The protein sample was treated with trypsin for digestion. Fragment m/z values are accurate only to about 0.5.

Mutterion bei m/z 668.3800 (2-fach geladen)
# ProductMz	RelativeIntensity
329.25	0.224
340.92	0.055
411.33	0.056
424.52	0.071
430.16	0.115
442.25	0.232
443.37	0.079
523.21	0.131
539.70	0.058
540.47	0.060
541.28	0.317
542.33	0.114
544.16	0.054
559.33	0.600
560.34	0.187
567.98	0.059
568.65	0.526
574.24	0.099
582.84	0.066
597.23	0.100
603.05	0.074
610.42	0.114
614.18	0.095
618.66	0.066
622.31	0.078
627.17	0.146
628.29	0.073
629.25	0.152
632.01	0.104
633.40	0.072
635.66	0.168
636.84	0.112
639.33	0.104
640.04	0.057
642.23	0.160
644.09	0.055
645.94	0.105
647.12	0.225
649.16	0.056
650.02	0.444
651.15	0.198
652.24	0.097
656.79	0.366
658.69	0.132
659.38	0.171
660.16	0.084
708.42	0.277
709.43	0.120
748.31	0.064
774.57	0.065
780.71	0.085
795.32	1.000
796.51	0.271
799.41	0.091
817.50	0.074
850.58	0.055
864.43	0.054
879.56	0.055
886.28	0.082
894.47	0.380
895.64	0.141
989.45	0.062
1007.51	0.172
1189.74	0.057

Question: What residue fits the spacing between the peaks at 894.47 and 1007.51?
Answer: The gap amounts to 113.04; the matching residue is leucine or isoleucine (L/I) at residue mass 113.08.

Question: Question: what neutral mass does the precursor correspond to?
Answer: In daltons, 1334.745, from (m/z − 1.00728) × 2.

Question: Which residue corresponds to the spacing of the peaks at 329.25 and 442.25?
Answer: Here the gap is 113.00, a match for leucine or isoleucine (L/I) with its residue mass of 113.08.

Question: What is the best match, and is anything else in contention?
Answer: SIQIVSPTYTVK
Confidence: very high

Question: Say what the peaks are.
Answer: 708.42 is y6 | 795.32 is y7 +S | 894.47 is y8 +V | 1007.51 is y9 +I | 568.65 is y10++ +Q | 329.25 is b3 +SIQ | 442.25 is b4 +I | 541.28 is b5 +V | 1189.74 is b11 | 559.33 is y10-H2O++ | 523.21 is b5-H2O | 610.42 is b6-H2O | 659.38 is precursor-H2O++ | 443.37 is b4 iso1 | 542.33 is b5 iso1 | 709.43 is y6 iso1 | 796.51 is y7 iso1 | 895.64 is y8 iso1

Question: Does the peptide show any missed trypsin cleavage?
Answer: Zero.

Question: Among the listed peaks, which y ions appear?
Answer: y6, y7, y8, y9 and y10.

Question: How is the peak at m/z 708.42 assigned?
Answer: At m/z 708.42 the ion is y6, which denotes the last 6 residues (PTYTVK), charge 1+.

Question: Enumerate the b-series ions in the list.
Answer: b3, b4, b5 and b11.